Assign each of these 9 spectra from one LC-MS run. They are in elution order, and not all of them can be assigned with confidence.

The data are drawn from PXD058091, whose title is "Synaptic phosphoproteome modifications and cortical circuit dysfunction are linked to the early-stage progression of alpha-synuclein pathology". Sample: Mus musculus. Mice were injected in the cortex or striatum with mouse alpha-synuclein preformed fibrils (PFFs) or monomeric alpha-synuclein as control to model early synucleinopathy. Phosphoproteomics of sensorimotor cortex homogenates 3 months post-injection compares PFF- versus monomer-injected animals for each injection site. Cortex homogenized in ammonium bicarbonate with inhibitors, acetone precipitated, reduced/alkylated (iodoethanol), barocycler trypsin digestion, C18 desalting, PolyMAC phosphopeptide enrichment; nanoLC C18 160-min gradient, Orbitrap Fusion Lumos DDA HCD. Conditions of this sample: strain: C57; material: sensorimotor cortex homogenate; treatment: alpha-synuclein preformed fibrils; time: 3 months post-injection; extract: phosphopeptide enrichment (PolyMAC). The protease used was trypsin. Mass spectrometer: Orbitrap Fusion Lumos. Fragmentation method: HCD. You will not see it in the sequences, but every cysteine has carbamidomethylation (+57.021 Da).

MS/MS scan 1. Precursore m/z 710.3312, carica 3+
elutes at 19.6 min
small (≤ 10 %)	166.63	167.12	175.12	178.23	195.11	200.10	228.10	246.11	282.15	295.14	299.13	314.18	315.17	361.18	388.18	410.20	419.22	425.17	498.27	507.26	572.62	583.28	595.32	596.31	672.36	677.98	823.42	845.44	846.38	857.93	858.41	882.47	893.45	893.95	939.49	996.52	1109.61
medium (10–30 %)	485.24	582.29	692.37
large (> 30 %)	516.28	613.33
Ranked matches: {"SGTAS(+79.97)GGSTPHLGGPGPGRPSSK": "70%", "SGTASGGST(+79.97)PHLGGPGPGRPSSK": "15%", "SGTASGGS(+79.97)TPHLGGPGPGRPSSK": "5%"}
The doubt is over which residue is modified.
From protein: B-cell lymphoma/leukemia 11B (Bcl11b, Q99PV8); Residues: 758-780; Taxon: Mus musculus
Labelled peaks (best match): [(228.10, "b3-H2O"), (246.11, "b3"), (299.13, "b4-H2O"), (613.33, "y6-H2O"), (672.36, "y14²⁺"), (823.42, "y18²⁺"), (857.93, "y19-H3PO4²⁺"), (882.47, "y9"), (893.45, "y20-H3PO4²⁺"), (893.95, "y20-H3PO4²⁺ isotope"), (939.49, "y10"), (996.52, "y11"), (1109.61, "y12")]

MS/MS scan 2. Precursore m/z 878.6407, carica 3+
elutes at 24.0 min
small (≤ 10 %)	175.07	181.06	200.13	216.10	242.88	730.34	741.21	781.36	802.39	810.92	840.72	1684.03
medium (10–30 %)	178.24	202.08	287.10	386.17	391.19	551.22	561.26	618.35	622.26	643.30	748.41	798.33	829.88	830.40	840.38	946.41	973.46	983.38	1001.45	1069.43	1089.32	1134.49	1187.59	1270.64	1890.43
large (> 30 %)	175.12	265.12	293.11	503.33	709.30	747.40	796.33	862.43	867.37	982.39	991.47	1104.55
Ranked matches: {"YES(+79.97)YGMHSDDDANSDASSACSER": "55%", "YESYGMHS(+79.97)DDDANSDASSACSER": "25%", "YESY(+79.97)GMHSDDDANSDASSACSER": "10%"}
The doubt is over which residue is modified.
From protein: CLIP-associating protein 2 (Clasp2, Q8BRT1); Residues: 607-629; Taxon: Mus musculus
Labelled peaks (best match): [(175.12, "y1"), (265.12, "a2"), (293.11, "b2"), (391.19, "y3"), (551.22, "y4"), (622.26, "y5"), (709.30, "y6"), (796.33, "y7"), (867.37, "y8"), (982.39, "y9"), (1069.43, "y10")]

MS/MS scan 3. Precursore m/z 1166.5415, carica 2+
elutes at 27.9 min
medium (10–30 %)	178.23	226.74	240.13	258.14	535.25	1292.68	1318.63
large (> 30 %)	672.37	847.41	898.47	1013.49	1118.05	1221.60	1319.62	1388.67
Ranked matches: {"TSNSVEKTPS(+79.97)PPEPEPAGTAQK": "55%"}
Labelled peaks: [(258.14, "y2-NH3"), (672.37, "y7"), (847.41, "b8"), (898.47, "y9"), (1013.49, "b10-H3PO4"), (1221.60, "y12")]

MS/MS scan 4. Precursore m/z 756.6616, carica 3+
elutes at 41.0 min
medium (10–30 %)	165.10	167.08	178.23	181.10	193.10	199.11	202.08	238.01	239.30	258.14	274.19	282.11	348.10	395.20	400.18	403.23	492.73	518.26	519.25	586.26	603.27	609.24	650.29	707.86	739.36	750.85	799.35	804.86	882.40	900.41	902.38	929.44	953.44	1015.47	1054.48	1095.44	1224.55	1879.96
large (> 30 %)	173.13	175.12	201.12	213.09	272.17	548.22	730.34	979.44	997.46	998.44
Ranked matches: {"SLSNSNPDISGTPTS(+79.97)PDDEVR": "99%"}
Elemental formula: C88H143N26O42P; Theoretical neutral mass: 2266.9591 Da; Precursor mass error: +1.7 ppm; From protein: Dedicator of cytokinesis protein 7 (Dock7, Q8R1A4); Residues: 896-916; Taxon: Mus musculus
Labelled peaks: [(173.13, "a2"), (175.12, "y1"), (181.10, "internal TP-H2O"), (199.11, "internal TP"), (201.12, "b2"), (202.08, "internal SN"), (213.09, "internal PD"), (258.14, "internal ISG"), (274.19, "y2"), (400.18, "y7-H3PO4²⁺"), (403.23, "y3"), (518.26, "y4"), (548.22, "y9²⁺"), (603.27, "b6"), (730.34, "y6"), (799.35, "y7-H3PO4"), (900.41, "y8-H3PO4"), (997.46, "b10-H2O"), (998.44, "b10-NH3"), (1015.47, "b10"), (1054.48, "b11-H2O"), (1095.44, "y9")]

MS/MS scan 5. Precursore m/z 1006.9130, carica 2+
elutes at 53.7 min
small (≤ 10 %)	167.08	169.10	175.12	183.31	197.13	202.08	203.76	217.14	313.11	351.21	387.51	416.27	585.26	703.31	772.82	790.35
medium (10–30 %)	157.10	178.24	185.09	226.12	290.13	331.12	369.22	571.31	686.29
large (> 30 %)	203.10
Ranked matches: {"SNECLVSDS(+79.97)PEGSPALSPS": "50%", "SNECLVSDSPEGS(+79.97)PALSPS": "35%"}
The doubt is over which residue is modified.
From protein: RUN domain-containing protein 3A (Rundc3a, O08576); Residues: 428-446; Taxon: Mus musculus
Labelled peaks (best match): [(169.10, "internal PA"), (185.09, "y2-H2O"), (202.08, "b2"), (203.10, "y2"), (290.13, "y3"), (313.11, "b3-H2O"), (331.12, "b3"), (369.22, "internal SPAL"), (571.31, "y6"), (703.31, "b6")]

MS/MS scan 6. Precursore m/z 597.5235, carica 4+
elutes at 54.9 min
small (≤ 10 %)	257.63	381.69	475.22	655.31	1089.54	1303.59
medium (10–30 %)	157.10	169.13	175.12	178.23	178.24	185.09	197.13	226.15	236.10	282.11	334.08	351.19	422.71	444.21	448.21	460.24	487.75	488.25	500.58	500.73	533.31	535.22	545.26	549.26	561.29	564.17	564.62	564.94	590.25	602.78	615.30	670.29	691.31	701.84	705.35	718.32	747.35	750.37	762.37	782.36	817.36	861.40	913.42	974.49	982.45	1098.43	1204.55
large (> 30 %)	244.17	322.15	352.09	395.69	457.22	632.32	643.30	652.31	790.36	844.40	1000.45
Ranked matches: {"RGHYEFPVVDDLS(+79.97)SGDTKER": "55%", "RGHYEFPVVDDLSS(+79.97)GDTKER": "40%"}
The doubt is over which residue is modified.
Labelled peaks (best match): [(175.12, "y1"), (257.63, "b4²⁺"), (322.15, "b5²⁺"), (351.19, "b3"), (395.69, "b6²⁺"), (444.21, "b7²⁺"), (487.75, "y9-H3PO4²⁺"), (488.25, "y9-H3PO4²⁺ isotope"), (533.31, "y4"), (545.26, "y10-H3PO4²⁺"), (602.78, "y11-H3PO4²⁺"), (615.30, "a5"), (643.30, "b5"), (652.31, "y12-H3PO4²⁺"), (701.84, "y13-H3PO4²⁺"), (705.35, "y6"), (750.37, "y14-H3PO4²⁺"), (762.37, "a6"), (790.36, "b6"), (861.40, "y8-H3PO4"), (974.49, "y9-H3PO4"), (1204.55, "y11-H3PO4")]

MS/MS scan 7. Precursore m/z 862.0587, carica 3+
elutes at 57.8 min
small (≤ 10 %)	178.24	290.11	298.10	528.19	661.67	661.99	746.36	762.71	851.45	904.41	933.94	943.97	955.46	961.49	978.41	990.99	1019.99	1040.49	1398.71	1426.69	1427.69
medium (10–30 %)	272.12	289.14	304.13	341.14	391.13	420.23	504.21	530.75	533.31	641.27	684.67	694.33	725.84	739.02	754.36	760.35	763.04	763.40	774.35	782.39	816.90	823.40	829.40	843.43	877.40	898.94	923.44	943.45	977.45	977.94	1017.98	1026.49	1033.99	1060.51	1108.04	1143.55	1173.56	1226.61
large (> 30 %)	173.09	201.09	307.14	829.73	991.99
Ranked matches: {"AEAYS(+79.97)PAENREILHCTEIICK": "99%"}
Elemental formula: C106H171N30O39PS2; Theoretical neutral mass: 2583.1499 Da; Precursor mass error: +1.7 ppm; From protein: ATP-binding cassette sub-family D member 2 (Abcd2, Q61285); Residues: 54-74; Taxon: Mus musculus
Labelled peaks: [(173.09, "a2"), (201.09, "b2"), (272.12, "b3"), (289.14, "y2-H2O"), (290.11, "y2-NH3"), (307.14, "y2"), (391.13, "internal CTE"), (420.23, "y3"), (504.21, "b5-H3PO4"), (528.19, "internal HCTE"), (530.75, "y8²⁺"), (533.31, "y4"), (746.36, "y6-NH3"), (763.40, "y6"), (782.39, "b14-H3PO4²⁺"), (829.40, "parent-H3PO4³⁺"), (829.73, "parent-H3PO4³⁺ isotope"), (843.43, "y13²⁺"), (898.94, "y14-H2O²⁺"), (923.44, "y7"), (943.45, "y15²⁺"), (977.45, "b17-H3PO4²⁺"), (991.99, "y16²⁺"), (1026.49, "y17-H3PO4²⁺"), (1033.99, "b18-H3PO4²⁺"), (1060.51, "y8"), (1108.04, "y18-H3PO4²⁺"), (1143.55, "y19-H3PO4²⁺"), (1173.56, "y9"), (1426.69, "b13-H3PO4"), (1427.69, "b13-H3PO4 isotope")]

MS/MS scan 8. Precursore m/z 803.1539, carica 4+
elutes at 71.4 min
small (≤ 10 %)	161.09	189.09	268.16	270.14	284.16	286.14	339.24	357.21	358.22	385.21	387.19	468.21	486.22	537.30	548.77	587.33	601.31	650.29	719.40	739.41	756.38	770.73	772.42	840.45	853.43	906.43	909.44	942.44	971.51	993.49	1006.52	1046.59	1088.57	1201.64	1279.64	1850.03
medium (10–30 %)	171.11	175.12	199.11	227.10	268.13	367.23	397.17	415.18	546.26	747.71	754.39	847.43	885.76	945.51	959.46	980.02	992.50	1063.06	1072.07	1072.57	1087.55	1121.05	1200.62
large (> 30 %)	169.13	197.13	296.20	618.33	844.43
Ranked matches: {"TSPVVAPTSEPSS(+79.97)PLHTQLLKDPEPAFQR": "95%"}
Elemental formula: C139H222N37O48P; Theoretical neutral mass: 3208.5806 Da; Precursor mass error: +1.8 ppm; From protein: SLIT-ROBO Rho GTPase-activating protein 2 (Srgap2, Q91Z67); Residues: 982-1010; Taxon: Mus musculus
Labelled peaks: [(161.09, "a2"), (169.13, "internal PV-CO"), (171.11, "internal VA"), (175.12, "y1"), (189.09, "b2"), (197.13, "internal PV"), (199.11, "internal PT"), (227.10, "internal EP"), (268.13, "b3-H2O"), (270.14, "internal APT"), (284.16, "internal SPV"), (286.14, "b3"), (296.20, "internal PVV"), (357.21, "a4"), (367.23, "internal PVVA"), (385.21, "b4"), (415.18, "internal PTSE"), (537.30, "b6-H2O"), (601.31, "y5-NH3"), (618.33, "y5"), (747.71, "y19³⁺"), (840.45, "b9"), (844.43, "y7"), (885.76, "y23³⁺"), (909.44, "y24³⁺"), (945.51, "y16²⁺"), (959.46, "y8"), (980.02, "y17-H3PO4²⁺"), (1072.07, "y19-H3PO4²⁺"), (1072.57, "y19-H3PO4²⁺ isotope"), (1087.55, "y9"), (1121.05, "y19²⁺")]

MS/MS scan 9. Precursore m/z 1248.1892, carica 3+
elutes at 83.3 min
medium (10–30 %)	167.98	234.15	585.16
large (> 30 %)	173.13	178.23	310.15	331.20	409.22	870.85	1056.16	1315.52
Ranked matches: {"THAVSVS(+79.97)DEISGDETDDYAEIIDEEDTYTMPSK": "20%", "THAVSVSDEIS(+79.97)GDETDDYAEIIDEEDTYTMPSK": "15%", "THAVS(+79.97)VSDEISGDETDDYAEIIDEEDTYTMPSK": "15%", "THAVSVSDEISGDET(+79.97)DDYAEIIDEEDTYTMPSK": "5%"}
The doubt is over which residue is modified.
Labelled peaks (best match): [(234.15, "y2"), (310.15, "b3"), (331.20, "y3"), (409.22, "b4"), (870.85, "b17-H3PO4²⁺"), (1315.52, "y11")]